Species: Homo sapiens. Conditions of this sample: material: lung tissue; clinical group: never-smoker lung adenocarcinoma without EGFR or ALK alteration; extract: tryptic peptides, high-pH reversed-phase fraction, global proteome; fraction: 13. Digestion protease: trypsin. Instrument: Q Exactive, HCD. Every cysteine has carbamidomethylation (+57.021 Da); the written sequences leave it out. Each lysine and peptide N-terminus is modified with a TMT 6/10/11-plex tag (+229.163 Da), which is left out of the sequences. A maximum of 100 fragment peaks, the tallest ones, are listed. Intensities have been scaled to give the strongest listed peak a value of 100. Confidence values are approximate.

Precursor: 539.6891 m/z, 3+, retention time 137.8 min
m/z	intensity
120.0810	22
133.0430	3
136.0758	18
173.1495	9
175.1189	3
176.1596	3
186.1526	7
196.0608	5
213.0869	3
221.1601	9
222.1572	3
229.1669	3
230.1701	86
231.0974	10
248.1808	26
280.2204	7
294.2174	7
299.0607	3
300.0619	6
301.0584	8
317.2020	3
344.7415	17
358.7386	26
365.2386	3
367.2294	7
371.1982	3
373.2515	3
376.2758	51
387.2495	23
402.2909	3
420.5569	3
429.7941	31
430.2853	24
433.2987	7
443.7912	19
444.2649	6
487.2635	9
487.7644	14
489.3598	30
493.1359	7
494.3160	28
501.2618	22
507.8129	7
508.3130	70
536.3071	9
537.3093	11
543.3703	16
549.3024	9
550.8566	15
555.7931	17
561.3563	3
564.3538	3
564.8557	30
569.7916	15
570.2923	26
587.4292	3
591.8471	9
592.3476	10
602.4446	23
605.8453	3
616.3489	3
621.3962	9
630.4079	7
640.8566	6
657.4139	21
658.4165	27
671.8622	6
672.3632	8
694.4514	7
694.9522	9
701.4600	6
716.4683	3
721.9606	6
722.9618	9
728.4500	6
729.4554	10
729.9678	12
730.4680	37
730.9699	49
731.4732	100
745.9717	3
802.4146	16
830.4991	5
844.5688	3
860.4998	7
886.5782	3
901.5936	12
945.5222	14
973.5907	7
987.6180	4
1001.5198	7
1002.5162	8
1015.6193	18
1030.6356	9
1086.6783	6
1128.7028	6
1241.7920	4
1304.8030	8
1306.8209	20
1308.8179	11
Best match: KEGLELLK
Assignment confidence: high
Competing matches: none
PTMs: only the fixed ones
Formula: C66[13C]12H136N13[15N]3O19
Theoretical neutral mass: 1616.0481 Da
Share of listed intensity explained: 32%
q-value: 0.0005
Source protein: Alpha-enolase (ENO1, P06733)
Location: 221-228
Termini: one end was not made by the enzyme
Ions assigned:
376.2758,y_1+ +K
489.3598,y_2+ +L
602.4446,y_3+ +L
844.5688,y_5+ +LE
901.5936,y_6+ +G
1030.6356,y_7+ +E
587.4292,b_1+ +K
294.2174,b_1++
716.4683,b_2+ +E
358.7386,b_2++
387.2495,b_3++ +G
886.5782,b_4+ +L
443.7912,b_4++
1015.6193,b_5+ +E
508.3130,b_5++
1128.7028,b_6+ +L
564.8557,b_6++
1241.7920,b_7+ +L
621.3962,b_7++
987.6180,a_5+
230.1701,intact tag